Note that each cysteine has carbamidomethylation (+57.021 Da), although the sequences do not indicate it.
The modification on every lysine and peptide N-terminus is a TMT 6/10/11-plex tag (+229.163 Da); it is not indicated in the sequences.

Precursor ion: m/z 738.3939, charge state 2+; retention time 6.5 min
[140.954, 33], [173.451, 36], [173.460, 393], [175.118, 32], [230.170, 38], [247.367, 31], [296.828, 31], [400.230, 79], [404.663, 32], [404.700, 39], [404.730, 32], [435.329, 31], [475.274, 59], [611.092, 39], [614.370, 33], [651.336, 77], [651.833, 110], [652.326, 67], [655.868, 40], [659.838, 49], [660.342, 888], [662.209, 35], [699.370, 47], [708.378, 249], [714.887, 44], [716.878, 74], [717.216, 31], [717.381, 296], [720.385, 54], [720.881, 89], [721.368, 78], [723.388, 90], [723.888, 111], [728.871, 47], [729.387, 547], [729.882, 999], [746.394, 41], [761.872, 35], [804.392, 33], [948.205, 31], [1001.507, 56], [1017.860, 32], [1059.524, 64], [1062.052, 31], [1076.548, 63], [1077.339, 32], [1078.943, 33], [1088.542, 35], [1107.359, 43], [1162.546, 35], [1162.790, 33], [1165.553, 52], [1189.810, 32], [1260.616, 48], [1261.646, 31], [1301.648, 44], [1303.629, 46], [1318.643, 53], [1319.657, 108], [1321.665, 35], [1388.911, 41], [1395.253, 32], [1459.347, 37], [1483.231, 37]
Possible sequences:
1) GTSPSSSSRPQR (very likely, 90%)
Molecular formula: C56[13C]4H103N20[15N]O22
Calculated mass: 1474.7691 Da
Share of listed intensity explained: 36%
Cleavages seen: 5 of 11
From protein: Nuclear pore complex protein Nup93 (NUP93, Q8N1F7)
Order taken from the database: G1-T2, P4-S6, S7-R9, P10-Q11
Peaks accounted for:
y1: 175.118
y3: 400.230
y9: 1001.507
y10: 1088.542
b3: 475.274
b6: 746.394
b9: 1076.548
b11: 1301.648
b11++: 651.336
b9-NH3: 1059.524
prec-H2O++: 729.387
prec-NH3++: 729.882
tag ion: 230.170
b11++ isotope: 651.833

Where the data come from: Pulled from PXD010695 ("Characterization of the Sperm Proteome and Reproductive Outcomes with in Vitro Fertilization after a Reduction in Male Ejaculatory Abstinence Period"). Organism of origin: Homo sapiens. The sample: material: sperm from semen; clinical group: normal. The proteins underwent trypsin digestion. Measured on Orbitrap Fusion (HCD).